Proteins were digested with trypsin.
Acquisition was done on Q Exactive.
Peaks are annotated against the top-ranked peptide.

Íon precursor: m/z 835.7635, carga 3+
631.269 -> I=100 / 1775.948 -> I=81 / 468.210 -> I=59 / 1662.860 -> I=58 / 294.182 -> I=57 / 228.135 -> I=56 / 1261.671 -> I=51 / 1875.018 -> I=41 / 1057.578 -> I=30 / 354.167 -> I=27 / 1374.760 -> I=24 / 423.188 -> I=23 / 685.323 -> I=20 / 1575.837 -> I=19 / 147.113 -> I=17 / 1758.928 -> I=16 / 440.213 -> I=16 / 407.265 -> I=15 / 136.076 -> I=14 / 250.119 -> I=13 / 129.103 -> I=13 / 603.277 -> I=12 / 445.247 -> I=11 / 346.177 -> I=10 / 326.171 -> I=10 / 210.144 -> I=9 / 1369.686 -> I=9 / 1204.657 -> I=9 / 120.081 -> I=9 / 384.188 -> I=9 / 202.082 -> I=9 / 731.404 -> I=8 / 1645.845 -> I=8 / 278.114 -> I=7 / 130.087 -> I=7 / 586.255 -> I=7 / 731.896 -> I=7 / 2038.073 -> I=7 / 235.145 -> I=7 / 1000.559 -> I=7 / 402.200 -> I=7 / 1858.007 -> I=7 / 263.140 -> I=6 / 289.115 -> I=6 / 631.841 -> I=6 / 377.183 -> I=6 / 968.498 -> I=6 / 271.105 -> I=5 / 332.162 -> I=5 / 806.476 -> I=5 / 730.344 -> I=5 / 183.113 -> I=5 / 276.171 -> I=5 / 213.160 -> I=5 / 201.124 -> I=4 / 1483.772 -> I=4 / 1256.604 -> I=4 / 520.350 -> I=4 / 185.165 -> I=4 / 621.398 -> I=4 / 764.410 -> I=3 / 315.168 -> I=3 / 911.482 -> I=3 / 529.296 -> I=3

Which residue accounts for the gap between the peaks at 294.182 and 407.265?
The gap is 113.083, which matches leucine or isoleucine (L/I), residue mass 113.084.

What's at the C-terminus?
Lysine [K].

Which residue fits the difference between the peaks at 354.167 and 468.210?
Gap: 114.043 | Match: asparagine (N) | Residue mass: 114.043

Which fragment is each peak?
y(1) +K: 147.11
y(2) +F: 294.18
y(3) +I: 407.27
y(4) +L: 520.35
y(5) +T: 621.40
y(7) +NA: 806.48
y(9) +GH: 1000.56
y(10) +G: 1057.58
y(10)^2: 529.30
y(11) +F: 1204.66
y(12) +G: 1261.67
y(13) +L: 1374.76
y(14)^2 +S: 731.40
y(15) +N: 1575.84
y(16) +S: 1662.86
y(17) +L: 1775.95
y(18) +V: 1875.02
y(19) +Y: 2038.07
b(3) +[-17.0265]-QEL: 354.17
b(4) +N: 468.21
b(5) +Y: 631.27
b(6) +V: 730.34
y(1)-H2O: 129.10
y(1)-NH3: 130.09
y(2)-H2O: 276.17
y(16)-NH3: 1645.85
y(17)-NH3: 1758.93
y(18)-NH3: 1858.01
a(3): 326.17
a(4): 440.21
a(5): 603.28
internal LS-H2O: 183.11
internal VL-CO: 185.17
internal LS: 201.12
internal SN: 202.08
internal VL: 213.16
internal LN: 228.14
internal YV-CO: 235.15
internal NY-CO: 250.12
internal YV: 263.14
internal SNS-H2O: 271.11
internal NY: 278.11
internal SNS: 289.12
internal LSN: 315.17
internal NYV: 377.18
internal LSNS: 402.20
imm F: 120.08
imm Y: 136.08

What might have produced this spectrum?
[-17.0265]-QELNYVLSNSLGFGGHNATLIFK
Match confidence: 99%
Lower-ranked matches: none found